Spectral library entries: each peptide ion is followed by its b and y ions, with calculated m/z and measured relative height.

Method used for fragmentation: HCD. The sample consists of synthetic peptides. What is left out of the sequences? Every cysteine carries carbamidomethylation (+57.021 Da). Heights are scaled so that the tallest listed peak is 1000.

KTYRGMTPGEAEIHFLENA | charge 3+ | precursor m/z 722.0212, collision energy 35
204.098   622 = y2
230.150   67 = b2
333.140   44 = y3
369.192   89 = b6 2+
419.716   289 = b7 2+
446.225   156 = y4
468.242   67 = b8 2+
496.753   111 = b9 2+
549.314   89 = b4
561.274   356 = b10 2+
593.293   44 = y5
596.793   311 = b11 2+
661.314   1000 = b12 2+
714.344   67 = y13 2+
717.856   444 = b13 2+
730.352   222 = y6
737.376   289 = b6
786.385   711 = b14 2+
838.424   533 = b7
843.436   67 = y7
859.920   200 = b15 2+
916.462   133 = b16 2+
972.479   67 = y8
980.983   111 = b17 2+
992.498   156 = b9
1043.516   67 = y9
1121.541   133 = b10
1321.620   244 = b12
1434.705   111 = b13

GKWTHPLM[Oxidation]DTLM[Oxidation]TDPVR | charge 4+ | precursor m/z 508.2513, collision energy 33
175.119   190 = y1
186.124   180 = b2
274.187   40 = y2
367.679   10 = y6 2+
371.240   1000 = y3
395.190   10 = b10 3+
410.727   30 = b7 2+
484.245   70 = b8 2+
486.267   130 = y4
541.758   90 = b9 2+
587.315   250 = y5
592.282   170 = b10 2+
610.310   130 = b5
648.824   60 = b11 2+
734.350   120 = y6
820.446   20 = b7
967.482   10 = b8
1183.556   10 = b10

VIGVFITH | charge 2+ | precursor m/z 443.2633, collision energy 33
156.077   980 = y1
213.160   310 = b2
257.124   1000 = y2
259.142   80 = y4 2+
270.181   210 = b3
370.208   190 = y3
517.277   270 = y4
616.345   40 = y5
673.367   660 = y6
786.451   100 = y7

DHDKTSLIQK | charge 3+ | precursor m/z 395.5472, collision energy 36
147.113   280 = y1
253.093   1000 = b2
275.171   230 = y2
299.135   40 = b5 2+
342.651   20 = b6 2+
368.120   390 = b3
388.255   240 = y3
399.193   30 = b7 2+
496.215   140 = b4
501.340   90 = y4
588.372   100 = y5
597.263   50 = b5
684.295   40 = b6
689.419   40 = y6
797.379   60 = b7

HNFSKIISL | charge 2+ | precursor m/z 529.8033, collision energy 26
110.071   810 = immonium H
132.102   480 = y1
219.134   1000 = y2
252.109   730 = b2
332.218   160 = y3
364.198   260 = b6 2+
420.740   980 = b7 2+
464.256   500 = b8 2+
614.305   360 = b5
727.389   570 = b6
807.497   450 = y7
840.473   700 = b7
921.540   610 = y8
927.505   180 = b8

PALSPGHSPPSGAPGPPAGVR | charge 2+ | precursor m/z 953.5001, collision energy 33
169.097   80 = b2
175.119   40 = y1
282.181   60 = b3
331.209   10 = y3
369.213   90 = b4
523.287   10 = b6
580.315   240 = y13 2+
596.352   40 = y6
660.346   150 = b7
692.360   60 = y15 2+
747.378   250 = b8
750.426   240 = y8
769.397   400 = y17 2+
812.913   90 = y18 2+
821.463   10 = y9
869.455   50 = y19 2+
878.484   40 = y10
904.974   10 = y20 2+
965.516   50 = y11
1062.569   130 = y12
1156.575   50 = b13
1159.622   1000 = y13
1246.654   340 = y14
1383.713   50 = y15
1440.734   30 = y16
1537.787   100 = y17

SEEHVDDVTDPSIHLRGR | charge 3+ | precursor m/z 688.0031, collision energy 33
175.119   60 = y1
217.082   30 = b2
319.696   30 = y5 2+
468.280   1000 = y8 2+
483.183   120 = b4
576.318   10 = y10 2+
582.252   50 = b5
625.852   50 = y11 2+
683.365   60 = y12 2+
740.879   130 = y13 2+
790.413   140 = y14 2+
812.306   40 = b7
858.942   30 = y15 2+
911.374   50 = b8
935.553   30 = y8
1127.449   60 = b10

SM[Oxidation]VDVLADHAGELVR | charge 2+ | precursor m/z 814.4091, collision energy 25
175.119   210 = y1
235.075   430 = b2
274.187   50 = y2
334.143   160 = b3
387.271   140 = y3
449.170   440 = b4
484.251   130 = y9 2+
516.314   30 = y4
540.793   110 = y10 2+
548.238   300 = b5
573.336   240 = y5
590.328   300 = y11 2+
644.373   280 = y6
647.841   220 = y12 2+
661.323   180 = b6
697.375   470 = y13 2+
732.360   90 = b7
770.893   50 = y14 2+
781.432   510 = y7
847.387   80 = b8
896.458   540 = y8
967.496   1000 = y9
984.445   100 = b9
1055.483   100 = b10
1080.580   880 = y10
1112.504   20 = b11
1179.648   220 = y11
1241.547   70 = b12
1294.675   320 = y12
1354.631   20 = b13
1393.743   190 = y13
1453.699   100 = b14

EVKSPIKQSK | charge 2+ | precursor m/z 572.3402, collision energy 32
147.113   250 = y1
234.145   190 = y2
362.203   170 = y3
444.245   170 = b4
458.285   330 = y8 2+
490.298   250 = y4
507.819   180 = y9 2+
700.435   1000 = y6
787.467   890 = y7
915.562   390 = y8

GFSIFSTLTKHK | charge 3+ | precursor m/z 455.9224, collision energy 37
147.113   207 = y1
205.097   552 = b2
284.172   1000 = y2
292.129   138 = b3
364.227   69 = y6 2+
407.743   138 = y7 2+
412.267   241 = y3
481.277   207 = y8 2+
513.314   517 = y4
581.335   69 = y10 2+
626.398   276 = y5
727.446   379 = y6
814.478   689 = y7
961.547   483 = y8

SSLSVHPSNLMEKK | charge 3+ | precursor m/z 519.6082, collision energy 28
147.113   50 = y1
175.071   260 = b2
275.208   70 = y2
288.155   20 = b3
306.161   30 = b6 2+
375.187   20 = b4
404.250   20 = y3
473.755   110 = y8 2+
474.256   50 = b5
535.291   30 = y4
542.284   220 = y9 2+
591.819   90 = y10 2+
611.315   10 = b6
635.335   730 = y11 2+
648.375   10 = y5
691.877   1000 = y12 2+
735.393   240 = y13 2+
849.450   20 = y7
946.503   260 = y8
1083.562   20 = y9

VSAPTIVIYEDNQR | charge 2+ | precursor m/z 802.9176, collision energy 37
175.119   190 = y1
187.108   60 = b2
258.145   30 = b3
303.178   60 = y2
417.220   700 = y3
456.245   10 = b5
532.247   230 = y4
569.329   30 = b6
661.290   220 = y5
824.353   810 = y6
937.437   960 = y7
1036.506   1000 = y8
1149.590   270 = y9
1250.638   200 = y10
1347.690   210 = y11
1418.727   20 = y12
1505.759   20 = y13

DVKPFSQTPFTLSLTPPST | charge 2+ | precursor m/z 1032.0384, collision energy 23
304.150   20 = y3
401.203   1000 = y4
502.251   80 = y5
702.367   20 = y7
831.940   20 = b15 2+
880.467   20 = b16 2+
903.457   30 = b8
1160.620   20 = y11
1361.710   10 = b12

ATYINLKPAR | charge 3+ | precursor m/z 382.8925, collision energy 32
172.108   10 = y3 2+
173.092   150 = b2
175.119   200 = y1
236.156   20 = y4 2+
246.156   30 = y2
292.698   40 = y5 2+
343.209   830 = y3
349.719   330 = y6 2+
406.261   290 = y7 2+
471.304   490 = y4
487.793   150 = y8 2+
538.317   30 = y9 2+
584.388   400 = y5
698.431   1000 = y6
811.515   240 = y7